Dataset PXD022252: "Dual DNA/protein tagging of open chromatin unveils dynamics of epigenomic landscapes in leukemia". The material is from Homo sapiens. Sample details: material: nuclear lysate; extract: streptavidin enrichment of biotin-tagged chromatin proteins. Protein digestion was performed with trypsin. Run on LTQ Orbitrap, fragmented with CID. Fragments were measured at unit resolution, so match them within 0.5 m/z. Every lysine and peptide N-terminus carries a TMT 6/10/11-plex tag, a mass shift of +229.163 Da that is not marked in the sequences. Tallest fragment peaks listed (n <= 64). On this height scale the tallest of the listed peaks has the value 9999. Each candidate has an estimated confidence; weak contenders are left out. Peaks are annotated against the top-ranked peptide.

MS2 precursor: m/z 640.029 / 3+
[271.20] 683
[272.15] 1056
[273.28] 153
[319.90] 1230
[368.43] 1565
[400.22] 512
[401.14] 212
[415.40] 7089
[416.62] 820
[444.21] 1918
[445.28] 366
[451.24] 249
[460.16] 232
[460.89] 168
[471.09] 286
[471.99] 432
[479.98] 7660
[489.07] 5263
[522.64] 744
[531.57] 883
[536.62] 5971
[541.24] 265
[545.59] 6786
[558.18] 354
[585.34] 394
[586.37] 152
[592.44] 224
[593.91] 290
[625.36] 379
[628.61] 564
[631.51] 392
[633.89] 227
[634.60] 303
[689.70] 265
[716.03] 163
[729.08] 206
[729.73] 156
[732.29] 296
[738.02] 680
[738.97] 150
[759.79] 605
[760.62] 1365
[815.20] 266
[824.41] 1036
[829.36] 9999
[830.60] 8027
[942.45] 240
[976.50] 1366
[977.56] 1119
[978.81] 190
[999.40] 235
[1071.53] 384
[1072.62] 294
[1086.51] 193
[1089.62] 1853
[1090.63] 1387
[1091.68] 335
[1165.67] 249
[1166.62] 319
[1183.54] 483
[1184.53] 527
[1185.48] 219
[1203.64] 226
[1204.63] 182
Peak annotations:
  829.36 y7
  479.98 b8-H2O++
  415.40 y7++
  545.59 b9++
  536.62 b9-H2O++
  489.07 b8++
  444.21 b2
  1089.62 b9
  368.43 b5++
  1090.63 b9 isotope
  976.50 b8
  319.90 b4++
  272.15 y2
  824.41 b14++
  738.02 y14++
  759.79 b13++
  400.22 y3
  1183.54 y11
  445.28 b2 isotope
  732.29 y6
  593.91 b10++
  541.24 b3
  942.45 y8
  999.40 y9
  592.44 y11++
  1086.51 y10
Match: TLPPPPSGLPFNAQPR
Chance of being right: 0.99
Close rivals: none in contention
Theoretical neutral mass: 1917.0675 Da | Bonds covered: 11 of 15 | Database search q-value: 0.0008 | Protein's organism: Homo sapiens | Termini: one end was not made by the enzyme | Stretches of unproven order: T1-L2, F11-A13, P15-R16